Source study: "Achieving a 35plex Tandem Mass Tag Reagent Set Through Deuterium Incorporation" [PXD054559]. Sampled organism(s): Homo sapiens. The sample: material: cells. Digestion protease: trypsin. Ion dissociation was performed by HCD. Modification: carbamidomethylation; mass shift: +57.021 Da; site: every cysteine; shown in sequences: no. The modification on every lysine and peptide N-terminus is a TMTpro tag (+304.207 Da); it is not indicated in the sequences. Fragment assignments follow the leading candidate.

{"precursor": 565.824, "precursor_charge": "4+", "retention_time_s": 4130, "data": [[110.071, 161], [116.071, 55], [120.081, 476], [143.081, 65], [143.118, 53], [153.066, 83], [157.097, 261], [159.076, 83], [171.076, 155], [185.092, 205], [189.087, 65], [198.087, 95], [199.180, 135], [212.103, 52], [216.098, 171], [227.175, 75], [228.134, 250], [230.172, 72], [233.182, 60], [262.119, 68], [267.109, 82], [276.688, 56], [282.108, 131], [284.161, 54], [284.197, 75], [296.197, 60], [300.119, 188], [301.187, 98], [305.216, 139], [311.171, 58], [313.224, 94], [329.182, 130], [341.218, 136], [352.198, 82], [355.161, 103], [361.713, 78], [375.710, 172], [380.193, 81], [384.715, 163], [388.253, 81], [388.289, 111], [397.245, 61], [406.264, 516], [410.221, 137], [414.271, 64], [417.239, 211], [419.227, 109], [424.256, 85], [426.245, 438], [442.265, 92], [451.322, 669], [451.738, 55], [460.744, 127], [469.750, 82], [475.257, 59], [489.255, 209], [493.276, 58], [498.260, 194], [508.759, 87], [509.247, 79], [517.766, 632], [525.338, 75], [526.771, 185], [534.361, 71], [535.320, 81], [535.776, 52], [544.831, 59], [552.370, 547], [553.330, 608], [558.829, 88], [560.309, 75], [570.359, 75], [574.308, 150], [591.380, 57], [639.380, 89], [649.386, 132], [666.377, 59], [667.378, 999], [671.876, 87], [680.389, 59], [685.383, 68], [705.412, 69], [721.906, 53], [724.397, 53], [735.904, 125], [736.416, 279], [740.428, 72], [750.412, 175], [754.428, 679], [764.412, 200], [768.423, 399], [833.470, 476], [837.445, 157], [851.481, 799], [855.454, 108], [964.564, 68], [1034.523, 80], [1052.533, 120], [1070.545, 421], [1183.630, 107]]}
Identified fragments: 451.322 y1; 552.370 y2; 276.688 y2++; 754.428 y4; 851.481 y5; 426.245 y5++; 964.564 y6; 406.264 b1; 553.330 b2; 667.378 b3; 768.423 b4; 855.454 b5; 1070.545 b8; 1183.630 b9; 534.361 y2-H2O; 649.386 y3-H2O; 736.416 y4-H2O; 833.470 y5-H2O; 417.239 y5-H2O++; 535.320 b2-H2O; 750.412 b4-H2O; 837.445 b5-H2O; 1052.533 b8-H2O; 525.338 a2; 639.380 a3; 740.428 a4; 157.097 int PS-CO; 159.076 int TG; 171.076 int TS-H2O; 185.092 int PS; 189.087 int TS; 198.087 int NT-H2O; 199.180 int LL-CO; 216.098 int NT; 227.175 int LL; 228.134 int GGL; 262.119 int FN; 282.108 int PSD-H2O; 284.197 int GLL; 300.119 int PSD; 329.182 int TGGL; 341.218 int GGLL; 120.081 immonium F; 305.216 tag ion
Assignment: TFNTSTGGLLLPSDTK 0.99
Theoretical neutral mass: 2259.2608 Da | Share of listed intensity explained: 66% | Organism: Homo sapiens | Order taken from the database: T6-G8, S13-D14